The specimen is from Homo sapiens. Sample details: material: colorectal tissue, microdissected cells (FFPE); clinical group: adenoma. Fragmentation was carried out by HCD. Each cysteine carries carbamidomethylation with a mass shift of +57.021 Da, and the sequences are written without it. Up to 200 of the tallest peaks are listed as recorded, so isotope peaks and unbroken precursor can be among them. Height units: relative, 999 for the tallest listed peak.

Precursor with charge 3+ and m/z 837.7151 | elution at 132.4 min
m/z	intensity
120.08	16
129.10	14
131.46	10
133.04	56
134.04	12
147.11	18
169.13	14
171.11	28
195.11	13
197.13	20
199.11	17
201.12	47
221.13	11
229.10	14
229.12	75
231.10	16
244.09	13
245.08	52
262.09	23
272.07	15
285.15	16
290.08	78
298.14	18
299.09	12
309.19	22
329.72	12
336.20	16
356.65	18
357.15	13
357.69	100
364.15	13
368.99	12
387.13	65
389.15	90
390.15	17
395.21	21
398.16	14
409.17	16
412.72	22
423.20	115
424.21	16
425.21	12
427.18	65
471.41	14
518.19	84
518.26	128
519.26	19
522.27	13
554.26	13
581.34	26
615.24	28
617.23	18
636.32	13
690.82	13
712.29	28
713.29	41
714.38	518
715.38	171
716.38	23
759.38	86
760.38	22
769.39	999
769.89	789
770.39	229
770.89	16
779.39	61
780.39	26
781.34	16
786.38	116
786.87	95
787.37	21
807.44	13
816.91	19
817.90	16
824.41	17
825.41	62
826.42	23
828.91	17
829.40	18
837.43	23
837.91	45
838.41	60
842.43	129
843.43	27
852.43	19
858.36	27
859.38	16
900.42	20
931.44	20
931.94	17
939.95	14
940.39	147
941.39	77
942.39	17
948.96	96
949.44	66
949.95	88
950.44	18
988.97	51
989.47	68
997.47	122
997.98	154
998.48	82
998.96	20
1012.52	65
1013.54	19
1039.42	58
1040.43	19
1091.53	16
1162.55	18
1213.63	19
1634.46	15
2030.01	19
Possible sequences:
- VECEPPPMPTCSNGLQPVRVED - 0.90
PTMs: only the fixed ones
Elemental formula: C104H167N29O37S3
Theoretical neutral mass: 2510.1240 Da
Precursor mass error: -0.2 ppm
Protein's organism: Homo sapiens
Labelled peaks: [(518.26, "y4"), (714.38, "y6"), (357.69, "y6^2+"), (842.43, "y7"), (1012.52, "y9"), (1213.63, "y11"), (786.38, "y14^2+"), (900.42, "y16^2+"), (948.96, "y17^2+"), (997.47, "y18^2+"), (229.12, "b2"), (389.15, "b3"), (518.19, "b4"), (615.24, "b5"), (712.29, "b6"), (940.39, "b8"), (245.08, "y2-H2O"), (824.41, "y7-H2O"), (825.41, "y7-NH3"), (412.72, "y7-H2O^2+"), (939.95, "y17-H2O^2+"), (988.97, "y18-NH3^2+"), (201.12, "a2"), (169.13, "internal PV-CO"), (171.11, "internal GL"), (195.11, "internal PP"), (197.13, "internal PV"), (199.11, "internal PT"), (229.10, "internal PM"), (262.09, "internal TC"), (272.07, "internal EC-H2O"), (285.15, "internal NGL"), (290.08, "internal EC"), (387.13, "internal CEP"), (423.20, "internal PPPM"), (581.34, "internal PVRVE"), (617.23, "internal PTCSNG"), (133.04, "C(cam) immonium"), (134.04, "C(cam) immonium M+1"), (390.15, "b3 M+1"), (424.21, "internal PPPM M+1"), (519.26, "y4 M+1"), (715.38, "y6 M+1"), (716.38, "y6 M+2"), (786.87, "y14^2+ M+1"), (787.37, "y14^2+ M+2"), (826.42, "y7-NH3 M+1"), (941.39, "b8 M+1"), (942.39, "b8 M+2"), (989.47, "y18-NH3^2+ M+1"), (997.98, "y18^2+ M+1"), (998.48, "y18^2+ M+2")]